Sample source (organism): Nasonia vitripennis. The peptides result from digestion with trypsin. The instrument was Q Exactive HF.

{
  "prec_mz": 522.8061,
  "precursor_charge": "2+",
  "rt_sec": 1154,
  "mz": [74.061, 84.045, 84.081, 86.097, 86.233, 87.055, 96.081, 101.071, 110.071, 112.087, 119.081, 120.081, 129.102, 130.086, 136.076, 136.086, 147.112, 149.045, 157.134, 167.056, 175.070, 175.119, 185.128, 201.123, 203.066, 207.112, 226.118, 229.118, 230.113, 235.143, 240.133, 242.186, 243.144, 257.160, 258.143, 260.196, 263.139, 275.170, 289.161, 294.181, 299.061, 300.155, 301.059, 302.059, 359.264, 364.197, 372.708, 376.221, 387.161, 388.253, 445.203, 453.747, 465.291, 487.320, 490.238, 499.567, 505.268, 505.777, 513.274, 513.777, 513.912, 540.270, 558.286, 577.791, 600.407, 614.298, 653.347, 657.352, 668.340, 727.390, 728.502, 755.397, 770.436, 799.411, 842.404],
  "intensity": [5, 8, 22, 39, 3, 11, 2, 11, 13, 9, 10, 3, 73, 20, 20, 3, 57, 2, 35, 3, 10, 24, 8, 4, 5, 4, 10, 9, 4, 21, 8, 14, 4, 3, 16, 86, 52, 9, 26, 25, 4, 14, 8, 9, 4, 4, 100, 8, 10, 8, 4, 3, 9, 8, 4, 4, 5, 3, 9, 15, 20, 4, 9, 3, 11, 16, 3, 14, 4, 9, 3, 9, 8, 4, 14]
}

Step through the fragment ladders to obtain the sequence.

The precursor, m/z 522.8061 with charge state 2+, has neutral mass 1043.598 Da.

The y ladder begins at 19.018 (water plus a proton) and is read from the C-terminus:
y1 147.112: +128.094 = K
y2 275.170: +128.058 = Q
y3 388.253: +113.083 = L/I
y4 487.320: +99.067 = V
y5 600.407: +113.087 = L/I
y6 728.502: +128.095 = K
Remaining mass between the last y ion and MH+: 316.10 = a gap of unknown composition

b ions, from the N-terminus, starting at a proton (1.007):
b2 203.066: +202.059 = a gap that could be A + M, or D + S
b4 445.203: +242.137 = a gap that could be E + L/I, or K + N
b5 558.286: +113.083 = L/I
b6 657.352: +99.066 = V
b7 770.436: +113.084 = L/I
The whole peptide (MH+ - H2O) lies 256.16 above the last b ion, matching a gap that could be K + Q

From b 203.066, y 728.502 and the neutral mass: 114.04 = N

From these steps alone: [202.059]NKLVLQK. Read L as L or I.

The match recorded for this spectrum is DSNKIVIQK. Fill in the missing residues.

DS weighs 202.059, for the gap of 202.059.
The whole peptide comes to 1043.598 Da, against 1043.598 measured.

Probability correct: 99%
Assignments:
147.11 y1
275.17 y2
388.25 y3
487.32 y4
600.41 y5
728.50 y6
465.29 y8^2+
203.07 b2
445.20 b4
558.29 b5
657.35 b6
770.44 b7
129.10 y1-H2O
130.09 y1-NH3
257.16 y2-H2O
258.14 y2-NH3
540.27 b5-H2O
175.07 a2
84.05 imm(Q-NH3)
84.08 imm(K-NH3)
86.10 imm(L/I)
87.06 imm(N)
101.07 imm(Q)